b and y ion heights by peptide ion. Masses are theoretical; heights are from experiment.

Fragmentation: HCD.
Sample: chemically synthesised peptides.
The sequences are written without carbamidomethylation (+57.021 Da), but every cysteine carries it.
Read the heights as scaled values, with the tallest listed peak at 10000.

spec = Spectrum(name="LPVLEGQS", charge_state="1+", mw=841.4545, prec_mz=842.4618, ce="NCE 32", peaks={737.419: (1500, "b7"), 729.378: (1500, "y7"), 609.361: (1300, "b6"), 552.339: (3501, "b5"), 533.257: (1300, "y5"), 423.297: (2900, "b4"), 310.213: (10000, "b3"), 291.130: (600, "y3"), 234.108: (400, "y2"), 211.144: (3701, "b2")})

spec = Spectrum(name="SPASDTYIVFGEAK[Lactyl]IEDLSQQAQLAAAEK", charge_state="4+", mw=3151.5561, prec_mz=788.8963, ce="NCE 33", peaks={1267.584: (1184, "b12"), 1144.596: (1492, "y11"), 934.452: (2216, "b9"), 929.505: (1648, "y9"), 835.383: (3884, "b8"), 801.446: (3503, "y8"), 722.299: (1938, "b7"), 602.351: (1266, "y6"), 489.267: (2052, "y5"), 418.230: (1906, "y4"), 347.193: (1740, "y3"), 185.092: (10000, "b2"), 147.113: (2330, "y1")})

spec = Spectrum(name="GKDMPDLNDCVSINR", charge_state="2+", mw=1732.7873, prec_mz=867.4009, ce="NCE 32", peaks={1548.678: (1300, "y13"), 1445.640: (200, "b13"), 1433.651: (1100, "y12"), 1302.611: (10000, "y11"), 1245.524: (300, "b11"), 1205.558: (1000, "y10"), 1146.455: (100, "b10"), 1090.531: (2300, "y9"), 986.425: (300, "b9"), 977.447: (2000, "y8"), 871.398: (200, "b8"), 863.404: (1000, "y7"), 838.890: (200, "y14^2+"), 757.355: (300, "b7"), 748.377: (2000, "y6"), 723.324: (100, "b13^2+"), 717.329: (800, "y12^2+"), 651.809: (1801, "y11^2+"), 644.271: (400, "b6"), 588.346: (300, "y5"), 529.244: (200, "b5"), 489.278: (1300, "y4"), 432.191: (2900, "b4"), 402.246: (400, "y3"), 301.151: (3501, "b3"), 289.162: (700, "y2"), 186.124: (1700, "b2"), 175.119: (500, "y1")})

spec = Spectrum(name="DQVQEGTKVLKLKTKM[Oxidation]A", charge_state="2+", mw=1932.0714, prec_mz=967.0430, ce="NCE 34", peaks={1467.853: (400, "b13"), 1339.758: (400, "b12"), 1333.824: (500, "y12"), 1098.579: (700, "b10"), 1047.659: (800, "y9"), 985.495: (1300, "b9"), 948.591: (600, "y8"), 922.519: (400, "b16^2+"), 909.529: (400, "y16^2+"), 849.001: (2100, "b15^2+"), 845.500: (1200, "y15^2+"), 835.507: (600, "y7"), 795.966: (400, "y14^2+"), 784.954: (600, "b14^2+"), 758.332: (300, "b7"), 734.430: (400, "b13^2+"), 707.412: (900, "y6"), 594.328: (1100, "y5"), 471.220: (400, "b4"), 466.233: (1100, "y4"), 365.185: (1500, "y3"), 343.161: (2500, "b3"), 244.093: (10000, "b2"), 237.090: (1600, "y2")})

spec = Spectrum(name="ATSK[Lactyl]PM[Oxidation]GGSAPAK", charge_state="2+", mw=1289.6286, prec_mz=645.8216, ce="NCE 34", peaks={1118.551: (626, "y11"), 1031.519: (396, "y10"), 905.403: (133, "b9"), 831.403: (10000, "y9"), 734.350: (554, "y8"), 587.315: (1315, "y7"), 530.293: (335, "y6"), 516.263: (891, "y10^2+"), 473.272: (314, "y5"), 460.240: (267, "b4"), 453.205: (568, "b9^2+"), 416.205: (3406, "y9^2+"), 386.240: (480, "y4"), 381.179: (432, "b7^2+"), 315.203: (1696, "y3"), 218.150: (382, "y2"), 173.092: (1155, "b2"), 147.113: (479, "y1")})

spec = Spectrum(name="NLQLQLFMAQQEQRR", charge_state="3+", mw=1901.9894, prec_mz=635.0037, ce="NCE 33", peaks={915.476: (100, "y7"), 894.981: (300, "y14^2+"), 844.438: (200, "y6"), 838.438: (10000, "y13^2+"), 774.409: (9302, "y12^2+"), 717.867: (5498, "y11^2+"), 653.838: (3101, "y10^2+"), 597.296: (2200, "y9^2+"), 523.762: (700, "y8^2+"), 469.277: (200, "b4"), 459.279: (300, "y3"), 458.241: (400, "y7^2+"), 356.193: (1899, "b3"), 228.134: (1700, "b2"), 175.119: (900, "y1")})

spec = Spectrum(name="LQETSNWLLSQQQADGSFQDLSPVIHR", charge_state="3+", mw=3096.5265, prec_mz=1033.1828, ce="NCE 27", peaks={1925.946: (100, "y17"), 1797.888: (500, "y16"), 1669.829: (900, "y15"), 1627.807: (200, "b14"), 1541.771: (2400, "y14"), 1492.729: (300, "y26^2+"), 1470.734: (2500, "y13"), 1428.712: (7700, "b12"), 1364.178: (3799, "y24^2+"), 1355.707: (5400, "y12"), 1313.654: (3201, "y23^2+"), 1298.685: (1200, "y11"), 1270.138: (1801, "y22^2+"), 1213.117: (3401, "y21^2+"), 1211.653: (1700, "y10"), 1172.595: (200, "b10"), 1120.077: (5498, "y20^2+"), 1085.563: (900, "b9"), 1064.585: (3701, "y9"), 1063.535: (6401, "y19^2+"), 1006.993: (7798, "y18^2+"), 972.479: (1500, "b8"), 963.477: (1100, "y17^2+"), 936.526: (3501, "y8"), 899.448: (1600, "y16^2+"), 859.394: (1700, "b7"), 835.418: (1000, "y15^2+"), 821.499: (4299, "y7"), 771.389: (1600, "y14^2+"), 735.870: (1000, "y13^2+"), 708.415: (6499, "y6"), 678.357: (1801, "y12^2+"), 673.315: (400, "b6"), 649.846: (400, "y11^2+"), 621.383: (9302, "y5"), 606.330: (600, "y10^2+"), 559.272: (200, "b5"), 532.796: (600, "y9^2+"), 524.330: (200, "y4"), 472.240: (1000, "b4"), 468.767: (200, "y8^2+"), 425.262: (2700, "y3"), 411.253: (200, "y7^2+"), 371.193: (3000, "b3"), 354.711: (200, "y6^2+"), 312.178: (4500, "y2"), 311.195: (400, "y5^2+"), 242.150: (10000, "b2"), 175.119: (2900, "y1")})

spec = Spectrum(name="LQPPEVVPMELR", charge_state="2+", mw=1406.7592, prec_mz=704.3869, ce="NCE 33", peaks={1166.624: (4048, "y10"), 1069.571: (2920, "y9"), 972.518: (1198, "y8"), 843.476: (1554, "y7"), 744.407: (1427, "y6"), 645.339: (3809, "y5"), 583.816: (10000, "y10^2+"), 565.298: (214, "b5"), 548.286: (115, "y4"), 535.289: (2386, "y9^2+"), 422.241: (90, "y7^2+"), 288.203: (1588, "y2"), 242.150: (1699, "b2"), 175.119: (951, "y1")})

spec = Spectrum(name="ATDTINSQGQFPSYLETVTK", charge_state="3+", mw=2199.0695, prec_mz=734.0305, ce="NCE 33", peaks={1184.620: (2644, "y10"), 1163.533: (817, "b11"), 1037.551: (10000, "y9"), 940.499: (3318, "y8"), 853.467: (2425, "y7"), 703.326: (899, "b7"), 690.403: (1969, "y6"), 616.294: (556, "b6"), 592.814: (602, "y10^2+"), 577.319: (1643, "y5"), 519.279: (3153, "y9^2+"), 502.251: (660, "b5"), 448.277: (1478, "y4"), 389.167: (2105, "b4"), 347.229: (695, "y3"), 288.119: (497, "b3"), 248.160: (1536, "y2"), 173.092: (1808, "b2"), 147.113: (3474, "y1")})

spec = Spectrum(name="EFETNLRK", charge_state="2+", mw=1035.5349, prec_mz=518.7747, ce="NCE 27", peaks={907.500: (500, "y7"), 890.437: (1300, "b7"), 760.431: (10000, "y6"), 631.389: (9302, "y5"), 530.341: (4900, "y4"), 507.209: (100, "b4"), 454.253: (7500, "y7^2+"), 416.298: (2000, "y3"), 406.161: (1000, "b3"), 380.719: (4500, "y6^2+"), 316.198: (2800, "y5^2+"), 303.214: (1801, "y2"), 277.118: (4299, "b2"), 147.113: (1899, "y1")})

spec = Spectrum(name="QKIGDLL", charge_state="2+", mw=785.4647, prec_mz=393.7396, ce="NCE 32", peaks={658.413: (600, "y6"), 655.377: (700, "b6"), 542.293: (1000, "b5"), 427.266: (300, "b4"), 370.245: (1000, "b3"), 271.650: (300, "b5^2+"), 257.161: (300, "b2"), 245.186: (1100, "y2"), 132.102: (10000, "y1")})

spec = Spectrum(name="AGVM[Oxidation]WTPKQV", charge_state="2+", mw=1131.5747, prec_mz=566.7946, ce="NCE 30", peaks={905.455: (2700, "y7"), 887.444: (1100, "b8"), 758.420: (3601, "y6"), 662.297: (2600, "b6"), 572.340: (4099, "y5"), 561.249: (1300, "b5"), 531.276: (400, "y9^2+"), 508.255: (300, "b9^2+"), 502.765: (700, "y8^2+"), 471.293: (10000, "y4"), 453.231: (2500, "y7^2+"), 444.226: (700, "b8^2+"), 375.170: (4299, "b4"), 374.240: (1500, "y3"), 246.145: (2400, "y2"), 228.134: (6401, "b3"), 129.066: (400, "b2"), 118.086: (1700, "y1")})